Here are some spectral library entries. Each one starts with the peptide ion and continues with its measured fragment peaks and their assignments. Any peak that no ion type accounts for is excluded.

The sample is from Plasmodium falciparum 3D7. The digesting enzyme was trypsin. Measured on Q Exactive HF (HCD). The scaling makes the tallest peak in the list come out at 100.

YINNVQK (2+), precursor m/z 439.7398
72.0814 [10%] [V immonium] 84.0449 [9%] [Q-NH3 immonium] 84.0813 [32%] [K-NH3 immonium]
86.0970 [47%] [L/I immonium] 87.0560 [5%] [N immonium] 101.0716 [6%] [Q immonium]
129.1024 [22%] [y1-H2O] 130.0865 [12%] [y1-NH3] 136.0758 [100%] [Y immonium]
147.1129 [16%] [y1] 228.1348 [5%] [int IN] 229.0939 [17%] [int NN]
249.1597 [38%] [a2] 257.1608 [7%] [y2-H2O] 258.1449 [11%] [y2-NH3]
275.1714 [9%] [y2] 277.1555 [3%] [b2] 328.1619 [11%] [int NNV]
342.1771 [4%] [int INN] 374.2400 [4%] [y3] 488.2861 [2%] [y4]
585.2971 [5%] [y5-NH3] 602.3248 [18%] [y5] 715.4135 [6%] [y6]
Conf.: 0.99

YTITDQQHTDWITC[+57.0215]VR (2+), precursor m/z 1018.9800
175.1189 [32%] [y1] 187.1432 [16%] [int TI-CO] 215.1394 [19%] [int TI]
237.1230 [32%] [a2] 239.1125 [7%] [int HT] 244.0921 [7%] [int DQ]
247.1074 [29%] [b2-H2O] 257.1237 [7%] [int QQ] 265.1177 [36%] [b2]
274.1861 [10%] [y2] 345.1397 [13%] [int TDQ] 360.1914 [23%] [b3-H2O]
434.2173 [26%] [y3] 461.2399 [9%] [b4-H2O] 479.2533 [9%] [b4]
518.2363 [7%] [y4-NH3] 535.2656 [60%] [y4] 576.2651 [7%] [b5-H2O]
585.2839 [9%] [y9-H2O++] 594.2812 [20%] [b5] 648.3503 [31%] [y5]
704.3234 [12%] [b6-H2O] 713.3429 [10%] [y11-H2O++] 713.8337 [22%] [y11-NH3++]
722.3285 [8%] [b6] 779.8539 [8%] [y12++] 821.3685 [9%] [y13-H2O++]
830.3783 [19%] [y13++] 834.4299 [97%] [y6] 878.4084 [7%] [y14-NH3++]
886.9265 [11%] [y14++] 949.4533 [48%] [y7] 959.4575 [13%] [a8]
987.4494 [7%] [b8] 1009.9731 [12%] [precursor-H2O++] 1010.4711 [24%] [precursor-NH3++]
1050.5034 [86%] [y8] 1170.5385 [11%] [y9-NH3] 1187.5623 [100%] [y9]
1203.5256 [15%] [b10] 1297.6088 [9%] [y10-H2O] 1298.5955 [21%] [y10-NH3]
1315.6200 [34%] [y10] 1426.6522 [16%] [y11-NH3] 1443.6768 [20%] [y11]
1558.7042 [25%] [y12] 1659.7491 [25%] [y13]
Conf.: 0.99

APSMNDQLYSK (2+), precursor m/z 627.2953
87.0557 [7%] [N immonium] 104.0531 [21%] [M immonium] 129.1021 [43%] [y1-H2O]
130.0859 [22%] [y1-NH3] 136.0757 [42%] [Y immonium] 141.1019 [100%] [a2]
147.1126 [36%] [y1] 157.0967 [26%] [int PS-CO] 167.0811 [17%] [int PS-H2O]
169.0968 [75%] [b2] 185.0916 [38%] [int PS] 216.1344 [16%] [y2-H2O]
234.1440 [66%] [y2] 238.1180 [11%] [b3-H2O] 242.1489 [13%] [int QL]
244.0916 [7%] [int DQ] 256.1286 [22%] [b3] 357.1759 [9%] [int DQL]
358.1371 [19%] [int NDQ] 397.2081 [52%] [y3] 430.1756 [10%] [int PSMN]
471.2171 [15%] [int NDQL] 510.2910 [20%] [y4] 545.2014 [10%] [int PSMND]
591.7753 [40%] [y10++] 621.3203 [11%] [y5-NH3] 638.3488 [22%] [y5]
867.4200 [37%] [y7] 998.4589 [33%] [y8] 1067.4738 [8%] [y9-H2O]
1068.4617 [7%] [y9-NH3] 1085.4917 [79%] [y9]
Conf.: 0.99

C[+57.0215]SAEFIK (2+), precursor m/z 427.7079
60.0452 [8%] [S immonium] 84.0453 [9%] [E-H2O immonium] 84.0815 [96%] [K-NH3 immonium]
86.0971 [100%] [L/I immonium] 102.0555 [15%] [E immonium] 120.0813 [46%] [F immonium]
129.1026 [78%] [y1-H2O] 130.0868 [50%] [y1-NH3] 133.0435 [47%] [a1]
147.1131 [74%] [y1] 220.0751 [22%] [a2] 260.1976 [21%] [y2]
288.1186 [14%] [int SAE] 301.0977 [7%] [b3-H2O] 319.1088 [7%] [b3]
348.1539 [21%] [int AEF] 407.2676 [17%] [y3] 430.1407 [7%] [b4-H2O]
435.1899 [9%] [int SAEF] 448.1505 [7%] [b4] 536.3098 [8%] [y4]
607.3492 [15%] [y5] 694.3827 [12%] [y6]
Conf.: 0.99